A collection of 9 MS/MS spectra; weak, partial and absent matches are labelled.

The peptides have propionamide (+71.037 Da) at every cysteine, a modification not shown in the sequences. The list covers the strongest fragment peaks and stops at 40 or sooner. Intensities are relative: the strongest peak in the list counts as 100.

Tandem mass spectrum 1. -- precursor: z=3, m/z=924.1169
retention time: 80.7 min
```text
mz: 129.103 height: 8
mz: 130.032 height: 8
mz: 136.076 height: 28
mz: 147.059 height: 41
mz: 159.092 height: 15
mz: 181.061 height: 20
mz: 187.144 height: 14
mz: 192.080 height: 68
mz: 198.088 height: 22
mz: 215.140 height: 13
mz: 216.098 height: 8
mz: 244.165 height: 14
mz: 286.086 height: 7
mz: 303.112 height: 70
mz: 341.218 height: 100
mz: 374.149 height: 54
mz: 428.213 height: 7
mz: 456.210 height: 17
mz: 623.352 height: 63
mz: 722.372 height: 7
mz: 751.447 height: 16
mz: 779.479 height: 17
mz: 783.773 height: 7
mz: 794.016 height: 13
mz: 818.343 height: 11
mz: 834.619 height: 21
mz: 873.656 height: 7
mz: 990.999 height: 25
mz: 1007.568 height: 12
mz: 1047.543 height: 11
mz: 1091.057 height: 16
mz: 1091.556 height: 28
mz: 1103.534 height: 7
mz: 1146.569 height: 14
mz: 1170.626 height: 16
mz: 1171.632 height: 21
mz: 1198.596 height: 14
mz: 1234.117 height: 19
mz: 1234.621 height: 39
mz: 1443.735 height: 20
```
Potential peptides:
1. CQTSQSIDDYLSWYQQKPGQPPK selected as M+2 | 90%
Backbone bonds with an ion: 8 of 22; Neutral mass: 2769.329 Da (M+2 peak); Residues whose order the peaks leave open: C1-Q2, T3-L11, S12-W13, P18-Q20, P22-K23
Assignments: {"y3": 341.218, "b2": 303.112, "y6": 623.352, "a1": 147.059, "immonium Y": 136.076, "int(SQ-18)": 198.088, "y10 M+1": 1171.632, "y12": 1443.735, "y10": 1170.626, "y7": 751.447, "immonium W": 159.092, "y2": 244.165, "y9": 1007.568, "int(SQ)": 216.098, "y1-18": 129.103, "b2-17": 286.086, "y12(2+)": 722.372}

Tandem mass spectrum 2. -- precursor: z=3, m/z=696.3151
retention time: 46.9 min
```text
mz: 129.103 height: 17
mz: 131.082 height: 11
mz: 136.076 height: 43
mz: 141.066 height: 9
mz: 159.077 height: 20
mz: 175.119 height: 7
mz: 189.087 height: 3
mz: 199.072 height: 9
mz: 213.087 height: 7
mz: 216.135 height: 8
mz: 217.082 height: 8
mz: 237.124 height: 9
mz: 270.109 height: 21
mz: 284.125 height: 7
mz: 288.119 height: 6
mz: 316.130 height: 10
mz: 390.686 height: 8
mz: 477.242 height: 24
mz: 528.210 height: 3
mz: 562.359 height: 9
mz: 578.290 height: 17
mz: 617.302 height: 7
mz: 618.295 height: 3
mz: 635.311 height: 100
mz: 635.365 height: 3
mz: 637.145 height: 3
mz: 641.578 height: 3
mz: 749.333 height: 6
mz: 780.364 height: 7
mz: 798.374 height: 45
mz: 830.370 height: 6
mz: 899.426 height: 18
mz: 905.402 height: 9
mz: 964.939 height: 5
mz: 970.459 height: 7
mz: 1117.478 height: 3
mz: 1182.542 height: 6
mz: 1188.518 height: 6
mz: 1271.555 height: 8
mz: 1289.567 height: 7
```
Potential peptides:
1. ASESSKPW(diox)PDATYGTGSASR | 85%
2. anything else | 15%
Backbone bonds with an ion: 11 of 19; Neutral mass: 2085.923 Da; Residues whose order the peaks leave open: A1-S2, S4-K6, P7-W8, P9-D10, G16-S19
Assignments: {"y7": 635.311, "y8": 798.374, "immonium Y": 136.076, "y5": 477.242, "b3-18": 270.109, "b2": 159.077, "y9": 899.426, "y6": 578.290, "a2": 131.082, "int(PW(diox))": 316.130, "int(SE-18)": 199.072, "b8": 905.402, "b2-18": 141.066, "y8-18(2+)": 390.686, "int(SE)": 217.082, "int(SK)": 216.135, "b12-18": 1271.555, "int(PDA)": 284.125, "b12": 1289.567, "y10": 970.459, "int(PD)": 213.087, "y1": 175.119, "y7-18": 617.302, "y8-18": 780.364, "y14(2+)": 749.333, "y12": 1182.542, "b11": 1188.518, "b3": 288.119, "y18(2+)": 964.939, "int(PW(diox)PD)": 528.210, "b10": 1117.478, "int(SE-28)": 189.087}

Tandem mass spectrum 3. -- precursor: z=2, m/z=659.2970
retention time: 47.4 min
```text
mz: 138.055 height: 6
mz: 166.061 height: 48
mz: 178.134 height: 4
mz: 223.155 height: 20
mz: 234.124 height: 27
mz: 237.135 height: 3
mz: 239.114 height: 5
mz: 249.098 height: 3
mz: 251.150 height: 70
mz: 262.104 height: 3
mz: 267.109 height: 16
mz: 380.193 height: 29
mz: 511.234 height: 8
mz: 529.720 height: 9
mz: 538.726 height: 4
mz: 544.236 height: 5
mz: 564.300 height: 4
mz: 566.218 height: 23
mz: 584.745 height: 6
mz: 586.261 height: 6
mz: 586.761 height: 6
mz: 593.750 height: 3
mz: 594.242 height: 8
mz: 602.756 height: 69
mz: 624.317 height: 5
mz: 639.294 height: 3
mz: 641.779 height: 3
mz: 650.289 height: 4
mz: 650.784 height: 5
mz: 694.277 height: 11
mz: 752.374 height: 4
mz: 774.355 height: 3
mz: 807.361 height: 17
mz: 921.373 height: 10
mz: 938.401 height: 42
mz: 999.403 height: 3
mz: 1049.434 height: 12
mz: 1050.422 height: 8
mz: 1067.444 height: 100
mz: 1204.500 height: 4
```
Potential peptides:
1. IHEMLQPGQDQ plus a sodium ion in place of a proton (+21.982 Da), site not determined | 90%
Neutral mass: 1316.579 Da
Assignments: {"y9": 1067.444, "b2": 251.150, "y10(2+)": 602.756, "y8": 938.401, "b3": 380.193, "y5": 566.218, "a2": 223.155, "y7": 807.361, "int(HE)": 267.109, "y9-18": 1049.434, "y6": 694.277, "y8-17": 921.373, "y10-17(2+)": 594.242, "y9-17": 1050.422, "b4": 511.234, "b10(2+) M+1": 586.761, "b10(2+)": 586.261, "p-17(2+)": 650.784, "b5": 624.317, "int(HE-28)": 239.114, "b6": 752.374, "y10": 1204.500, "p-18(2+)": 650.289, "y10-18(2+)": 593.750, "int(HE-18)": 249.098}

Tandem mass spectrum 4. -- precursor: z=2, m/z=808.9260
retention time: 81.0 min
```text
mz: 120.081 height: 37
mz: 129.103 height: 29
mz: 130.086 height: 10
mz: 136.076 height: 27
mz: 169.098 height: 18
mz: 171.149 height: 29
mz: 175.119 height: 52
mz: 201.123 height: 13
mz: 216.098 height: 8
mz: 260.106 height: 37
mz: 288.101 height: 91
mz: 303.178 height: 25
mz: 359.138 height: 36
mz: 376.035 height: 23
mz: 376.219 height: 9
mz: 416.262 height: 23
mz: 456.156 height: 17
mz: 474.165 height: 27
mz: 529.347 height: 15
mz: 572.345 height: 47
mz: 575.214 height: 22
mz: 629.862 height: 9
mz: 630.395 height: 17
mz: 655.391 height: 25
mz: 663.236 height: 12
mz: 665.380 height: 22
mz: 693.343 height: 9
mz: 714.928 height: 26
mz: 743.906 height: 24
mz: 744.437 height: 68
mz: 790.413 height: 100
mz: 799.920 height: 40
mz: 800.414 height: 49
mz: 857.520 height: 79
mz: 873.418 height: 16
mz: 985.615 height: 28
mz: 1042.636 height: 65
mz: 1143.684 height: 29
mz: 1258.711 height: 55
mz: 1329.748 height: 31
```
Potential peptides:
1. (fo)-QMADTGKLNTLLQR | 90%
Backbone bonds with an ion: 12 of 13; Neutral mass: 1615.837 Da; Residues whose order the peaks leave open: Q1-M2
Assignments: {"b2": 288.101, "y7": 857.520, "y6": 744.437, "y9": 1042.636, "y11": 1258.711, "y1": 175.119, "p-17(2+)": 800.414, "y10(2+)": 572.345, "p-18(2+)": 799.920, "a2": 260.106, "b3": 359.138, "y12": 1329.748, "y10": 1143.684, "y8": 985.615, "b4": 474.165, "y2": 303.178, "y3": 416.262, "y12(2+)": 665.380, "b5": 575.214, "y5": 630.395, "b4-18": 456.156, "b8": 873.418, "y4": 529.347, "y11(2+)": 629.862, "int(NT)": 216.098}

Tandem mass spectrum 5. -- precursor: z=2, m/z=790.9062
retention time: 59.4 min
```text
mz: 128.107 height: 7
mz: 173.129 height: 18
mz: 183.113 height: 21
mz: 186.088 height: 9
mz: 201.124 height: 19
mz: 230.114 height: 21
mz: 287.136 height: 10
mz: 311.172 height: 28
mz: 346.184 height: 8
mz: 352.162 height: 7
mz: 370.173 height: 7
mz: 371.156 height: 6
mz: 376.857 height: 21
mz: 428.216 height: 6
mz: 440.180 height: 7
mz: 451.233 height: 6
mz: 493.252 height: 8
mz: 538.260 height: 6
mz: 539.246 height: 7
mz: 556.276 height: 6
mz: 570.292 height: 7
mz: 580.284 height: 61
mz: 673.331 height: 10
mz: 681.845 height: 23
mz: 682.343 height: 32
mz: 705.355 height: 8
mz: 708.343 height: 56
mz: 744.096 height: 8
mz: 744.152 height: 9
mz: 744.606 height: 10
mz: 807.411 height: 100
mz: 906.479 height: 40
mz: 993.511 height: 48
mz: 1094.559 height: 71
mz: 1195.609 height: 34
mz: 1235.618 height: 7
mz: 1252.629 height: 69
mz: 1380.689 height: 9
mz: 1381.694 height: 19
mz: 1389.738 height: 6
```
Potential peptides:
1. VTQGTTSVVQSFNRG | 99%
Backbone bonds with an ion: 11 of 14; Neutral mass: 1579.798 Da; Residues whose order the peaks leave open: V1-T2, N13-G15
Assignments: {"y7": 807.411, "y10": 1094.559, "y12": 1252.629, "y5": 580.284, "y6": 708.343, "y9": 993.511, "y8": 906.479, "y11": 1195.609, "y13-18(2+) M+1": 682.343, "b3-18": 311.172, "y13-18(2+)": 681.845, "int(TQ)": 230.114, "b2-18": 183.113, "b2": 201.124, "a2": 173.129, "int(TQG)": 287.136, "int(QG)": 186.088, "y13": 1380.689, "y4": 493.252, "y3": 346.184, "b6-18": 570.292, "b12": 1235.618}

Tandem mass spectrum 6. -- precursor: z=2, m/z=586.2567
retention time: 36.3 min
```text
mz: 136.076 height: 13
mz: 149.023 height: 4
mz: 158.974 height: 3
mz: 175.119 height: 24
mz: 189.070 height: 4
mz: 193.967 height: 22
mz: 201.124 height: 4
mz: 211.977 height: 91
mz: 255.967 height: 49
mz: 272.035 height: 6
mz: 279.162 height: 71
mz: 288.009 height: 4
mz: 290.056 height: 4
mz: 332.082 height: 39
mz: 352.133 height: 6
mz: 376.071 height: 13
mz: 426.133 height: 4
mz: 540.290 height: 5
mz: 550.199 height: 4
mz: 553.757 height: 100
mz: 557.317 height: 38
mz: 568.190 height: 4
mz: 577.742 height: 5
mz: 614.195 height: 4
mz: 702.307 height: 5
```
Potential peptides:
1. MGYM(ox)DPRER selected as M+1 | 95%
Backbone bonds with an ion: 4 of 8; Neutral mass: 1170.499 Da (M+1 peak); Residues whose order the peaks leave open: M1-G2, M4-D5, P6-E8
Assignments: {"p-64(2+)": 553.757, "y4(2+)": 279.162, "y4": 557.317, "y1": 175.119, "immonium Y": 136.076, "b3": 352.133, "y4-17": 540.290, "b5": 614.195, "b2": 189.070, "int(YM(ox)D)": 426.133, "b5-64": 550.199}

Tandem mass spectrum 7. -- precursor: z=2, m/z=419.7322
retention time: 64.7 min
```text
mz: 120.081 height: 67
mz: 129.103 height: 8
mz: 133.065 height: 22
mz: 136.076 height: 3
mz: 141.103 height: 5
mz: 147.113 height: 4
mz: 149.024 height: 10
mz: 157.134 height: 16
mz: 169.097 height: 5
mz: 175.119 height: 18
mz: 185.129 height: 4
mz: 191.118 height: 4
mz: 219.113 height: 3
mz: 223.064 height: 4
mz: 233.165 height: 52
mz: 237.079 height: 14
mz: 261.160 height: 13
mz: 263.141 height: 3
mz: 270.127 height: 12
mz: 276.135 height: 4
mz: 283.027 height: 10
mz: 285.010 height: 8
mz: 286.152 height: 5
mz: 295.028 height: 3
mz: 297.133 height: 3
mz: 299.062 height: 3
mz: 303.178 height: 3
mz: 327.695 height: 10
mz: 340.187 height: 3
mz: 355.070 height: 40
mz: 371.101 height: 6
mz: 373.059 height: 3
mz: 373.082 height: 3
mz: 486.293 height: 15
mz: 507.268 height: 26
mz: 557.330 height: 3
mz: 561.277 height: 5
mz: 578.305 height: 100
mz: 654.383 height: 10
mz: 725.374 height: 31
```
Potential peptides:
1. LFAGFQR | 99%
Backbone bonds with an ion: 5 of 6; Neutral mass: 837.450 Da; Residues whose order the peaks leave open: G4-F5
Assignments: {"y5": 578.305, "immonium F": 120.081, "a2": 233.165, "y6": 725.374, "y4": 507.268, "y1": 175.119, "b2": 261.160, "y5-17": 561.277, "y2-17": 286.152, "int(FQ)": 276.135, "int(FA-28)": 191.118, "int(FA)": 219.113, "y2": 303.178}

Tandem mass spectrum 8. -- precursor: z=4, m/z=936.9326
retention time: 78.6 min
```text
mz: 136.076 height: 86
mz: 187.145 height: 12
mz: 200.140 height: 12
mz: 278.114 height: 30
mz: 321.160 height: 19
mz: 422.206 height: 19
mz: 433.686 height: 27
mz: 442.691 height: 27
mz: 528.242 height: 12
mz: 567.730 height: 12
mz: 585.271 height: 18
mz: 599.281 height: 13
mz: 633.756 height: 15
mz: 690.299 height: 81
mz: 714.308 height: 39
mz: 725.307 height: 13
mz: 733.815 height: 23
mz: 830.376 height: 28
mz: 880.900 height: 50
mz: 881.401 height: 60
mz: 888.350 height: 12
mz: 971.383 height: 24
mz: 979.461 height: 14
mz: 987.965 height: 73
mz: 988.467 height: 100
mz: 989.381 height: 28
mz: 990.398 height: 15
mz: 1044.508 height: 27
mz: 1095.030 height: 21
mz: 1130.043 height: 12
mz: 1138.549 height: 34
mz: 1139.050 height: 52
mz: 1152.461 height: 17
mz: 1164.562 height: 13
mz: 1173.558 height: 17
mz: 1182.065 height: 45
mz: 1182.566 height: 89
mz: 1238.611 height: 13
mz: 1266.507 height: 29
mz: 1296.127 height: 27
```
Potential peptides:
1. TPQNSADCTYNLSSTLTLTSTQYNSHKEYTCK selected as M+3 | 98%
Backbone bonds with an ion: 17 of 31; Neutral mass: 3743.701 Da (M+3 peak); Residues whose order the peaks leave open: T1-S5, T9-Y10, T17-L18, S20-S25, H26-E28, C31-K32
Assignments: {"y16(2+) M+1": 988.467, "y20(2+) M+1": 1182.566, "immonium Y": 136.076, "y16(2+)": 987.965, "y14(2+) M+1": 881.401, "y19(2+) M+1": 1139.050, "y14(2+)": 880.900, "y20(2+)": 1182.065, "b7": 714.308, "y19(2+)": 1138.549, "int(YN)": 278.114, "b11": 1266.507, "y13(2+)": 830.376, "y17(2+)": 1044.508, "b9-18": 971.383, "y18(2+)": 1095.030, "y3": 422.206, "y2": 321.160, "y4": 585.271, "y20-17(2+)": 1173.558, "b10": 1152.461, "y7": 979.461, "b6": 599.281, "y21(2+)": 1238.611, "y19-17(2+)": 1130.043, "b8": 888.350, "b5": 528.242}

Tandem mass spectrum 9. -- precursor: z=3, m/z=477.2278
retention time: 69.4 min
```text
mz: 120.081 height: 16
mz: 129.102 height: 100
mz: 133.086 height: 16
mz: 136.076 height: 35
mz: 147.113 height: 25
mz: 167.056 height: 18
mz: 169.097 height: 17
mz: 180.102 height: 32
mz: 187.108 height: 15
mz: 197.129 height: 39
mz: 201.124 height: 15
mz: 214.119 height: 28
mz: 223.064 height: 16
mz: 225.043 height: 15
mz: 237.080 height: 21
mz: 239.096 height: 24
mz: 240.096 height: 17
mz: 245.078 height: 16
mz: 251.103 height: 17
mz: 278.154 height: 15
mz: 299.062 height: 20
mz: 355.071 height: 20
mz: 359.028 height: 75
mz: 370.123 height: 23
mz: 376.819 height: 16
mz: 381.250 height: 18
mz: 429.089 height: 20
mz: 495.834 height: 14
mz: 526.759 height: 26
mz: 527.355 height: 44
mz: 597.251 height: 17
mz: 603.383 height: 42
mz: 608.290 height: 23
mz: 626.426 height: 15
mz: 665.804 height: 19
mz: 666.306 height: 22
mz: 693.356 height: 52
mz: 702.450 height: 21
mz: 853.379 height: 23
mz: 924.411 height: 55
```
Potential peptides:
1. VDYKADEW(diox)LMK | 80%
2. anything else | 20%
Neutral mass: 1428.662 Da
Assignments: {"y1-18": 129.102, "y7": 924.411, "immonium Y": 136.076, "y8(2+)": 526.759, "y1": 147.113, "y9(2+)": 608.290, "y6": 853.379, "y10(2+) M+1": 666.306, "y10(2+)": 665.804, "a2": 187.108, "y2": 278.154}

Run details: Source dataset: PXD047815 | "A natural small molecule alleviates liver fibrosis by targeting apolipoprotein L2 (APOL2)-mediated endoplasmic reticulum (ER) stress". This sample is of Homo sapiens origin. Sample conditions: strain: LX-2; material: cell lysate; treatment: TGF-β1. Peptides were generated by digestion with trypsin. Fragmentation was carried out by HCD, with Q Exactive as the instrument.